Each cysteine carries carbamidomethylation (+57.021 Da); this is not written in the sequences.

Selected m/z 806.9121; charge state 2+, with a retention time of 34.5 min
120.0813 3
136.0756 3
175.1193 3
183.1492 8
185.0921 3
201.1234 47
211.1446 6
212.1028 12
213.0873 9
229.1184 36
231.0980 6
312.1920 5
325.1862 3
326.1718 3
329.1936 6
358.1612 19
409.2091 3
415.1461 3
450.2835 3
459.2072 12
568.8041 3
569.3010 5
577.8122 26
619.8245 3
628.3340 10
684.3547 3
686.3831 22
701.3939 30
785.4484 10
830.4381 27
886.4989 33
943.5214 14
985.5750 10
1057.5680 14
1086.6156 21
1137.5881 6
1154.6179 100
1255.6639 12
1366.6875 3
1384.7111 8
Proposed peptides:
- DIETPNLEGTLTGPR	firm, 99%
Mods: none
Calculated mass: 1611.8104 Da
Intensity explained: 75%
Backbone bonds with an ion: 9 of 14
Protein's organism: Homo sapiens
Observed mass: 1611.810 Da
Order not shown by the fragments: D1-I2, G9-T12, G13-P14
Assigned peaks:
120.0813 3 unknown
136.0756 3 unknown
175.1193 3 y1
183.1492 8 unknown
185.0921 3 unknown
201.1234 47 a2
211.1446 6 unknown
212.1028 12 internal PN
213.0873 9 internal ET-18
229.1184 36 b2
231.0980 6 internal ET
312.1920 5 unknown
325.1862 3 internal PNL
326.1718 3 unknown
329.1936 6 y3
358.1612 19 b3
409.2091 3 unknown
415.1461 3 unknown
450.2835 3 unknown
459.2072 12 b4
568.8041 3 y11-18^2
569.3010 5 y11-17^2
577.8122 26 y11^2
619.8245 3 y12-17^2
628.3340 10 y12^2
684.3547 3 unknown
686.3831 22 unknown
701.3939 30 y7
785.4484 10 unknown
830.4381 27 y8
886.4989 33 unknown
943.5214 14 y9
985.5750 10 unknown
1057.5680 14 y10
1086.6156 21 unknown
1137.5881 6 y11-17
1154.6179 100 y11
1255.6639 12 y12
1366.6875 3 y13-18
1384.7111 8 y13

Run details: Organism: Homo sapiens. Experimental condition: run type: fraction series; strain: Hep3B; material: cells; health: hepatocellular carcinoma; method: Q Exactive, data-dependent LC-MS/MS; fraction: fraction 1. Ion dissociation was performed by HCD.